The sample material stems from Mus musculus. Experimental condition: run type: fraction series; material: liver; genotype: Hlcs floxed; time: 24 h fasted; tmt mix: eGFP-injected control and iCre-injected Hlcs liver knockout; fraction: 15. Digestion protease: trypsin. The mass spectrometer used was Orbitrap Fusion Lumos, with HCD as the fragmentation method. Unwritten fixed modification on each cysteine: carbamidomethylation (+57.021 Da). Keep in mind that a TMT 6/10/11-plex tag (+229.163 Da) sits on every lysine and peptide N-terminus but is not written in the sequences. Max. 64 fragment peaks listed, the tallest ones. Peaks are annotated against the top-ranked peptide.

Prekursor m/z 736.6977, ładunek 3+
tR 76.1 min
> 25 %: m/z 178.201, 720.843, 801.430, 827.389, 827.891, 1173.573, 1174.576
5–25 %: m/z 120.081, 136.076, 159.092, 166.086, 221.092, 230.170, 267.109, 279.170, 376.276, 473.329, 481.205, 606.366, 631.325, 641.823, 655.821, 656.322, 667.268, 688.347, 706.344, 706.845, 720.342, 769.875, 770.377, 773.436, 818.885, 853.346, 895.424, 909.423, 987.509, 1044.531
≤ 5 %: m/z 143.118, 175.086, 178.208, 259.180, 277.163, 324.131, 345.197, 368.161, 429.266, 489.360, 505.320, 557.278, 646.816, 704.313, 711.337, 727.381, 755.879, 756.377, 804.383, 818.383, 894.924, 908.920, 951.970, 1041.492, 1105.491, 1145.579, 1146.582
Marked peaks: [(166.086, "y1"), (279.170, "y2"), (429.266, "b2"), (631.325, "b4"), (688.347, "b5"), (801.430, "b6"), (987.509, "b7"), (1044.531, "b8"), (1173.573, "b9"), (655.821, "b10 2+"), (720.342, "b11 2+"), (769.875, "b12 2+"), (827.389, "b13 2+"), (908.920, "b14 2+"), (646.816, "b10-H2O 2+"), (711.337, "b11-H2O 2+"), (818.383, "b13-H2O 2+"), (773.436, "a6"), (1145.579, "a9"), (324.131, "int(GEH)"), (481.205, "int(HEVD)"), (120.081, "immonium F"), (136.076, "immonium Y"), (159.092, "immonium W"), (230.170, "intact tag"), (656.322, "b10 2+ isotope"), (720.843, "b11 2+ isotope"), (770.377, "b12 2+ isotope"), (1146.582, "a9 isotope"), (1174.576, "b9 isotope")]
Call: AQSDGIWGEHEVDYILF (prob. 99%)
Modifications: only the fixed ones
Elemental formula: C99[13C]4H147N22[15N]O31
Error: -1.1 ppm
Intensity explained: 57%
Protein: Isopentenyl-diphosphate Delta-isomerase 1 (Idi1, P58044)
Position in protein: 138-154
Organism: Mus musculus
Precursor neutral mass: 2207.071 Da
Peptide ends: one end was not made by the enzyme
Order not shown by the fragments: A1-Q2, S3-D4